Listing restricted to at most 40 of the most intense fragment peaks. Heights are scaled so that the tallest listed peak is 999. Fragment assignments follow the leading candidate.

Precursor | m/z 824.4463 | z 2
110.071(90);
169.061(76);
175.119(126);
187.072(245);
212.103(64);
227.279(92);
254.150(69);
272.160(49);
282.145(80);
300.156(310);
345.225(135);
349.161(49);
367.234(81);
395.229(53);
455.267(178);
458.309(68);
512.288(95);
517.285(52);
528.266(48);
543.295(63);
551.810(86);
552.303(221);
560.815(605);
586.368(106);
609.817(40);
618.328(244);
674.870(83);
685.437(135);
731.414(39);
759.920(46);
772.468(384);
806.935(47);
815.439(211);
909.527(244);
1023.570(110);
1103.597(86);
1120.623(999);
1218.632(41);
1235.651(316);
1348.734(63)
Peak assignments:
y1 +R: 175.119
y3 +GI: 345.225
y4 +I: 458.309
y5 +Q: 586.368
y6 +V: 685.437
y7 +S: 772.468
y8 +H: 909.527
y8^2+: 455.267
y9 +N: 1023.570
y9^2+: 512.288
y10 +P: 1120.623
y10^2+: 560.815
y11 +D: 1235.651
y11^2+: 618.328
y12 +I: 1348.734
y12^2+: 674.870
y13^2+ +L: 731.414
y14^2+ +G: 759.920
b2 +EG: 187.072
b3 +L: 300.156
b5 +ID: 528.266
y10-NH3: 1103.597
y10-H2O^2+: 551.810
y10-NH3^2+: 552.303
y11-NH3: 1218.632
y11-NH3^2+: 609.817
b2-H2O: 169.061
b3-H2O: 282.145
b4-H2O: 395.229
a3: 272.160
parent-H2O^2+: 815.439
PN internal: 212.103
PNH internal: 349.161
imm(H): 110.071
Best candidate: EGLIDPNHSVQIGIR (confidence 0.99)
Chemical formula: C71H118N22O23; Calculated mass: 1646.8740 Da; Precursor mass error: +2.4 ppm; Backbone bonds with an ion: 13 of 14; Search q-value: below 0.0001; Observed mass: 1646.878 Da

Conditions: The digesting enzyme was trypsin. Precursor fragmentation: HCD.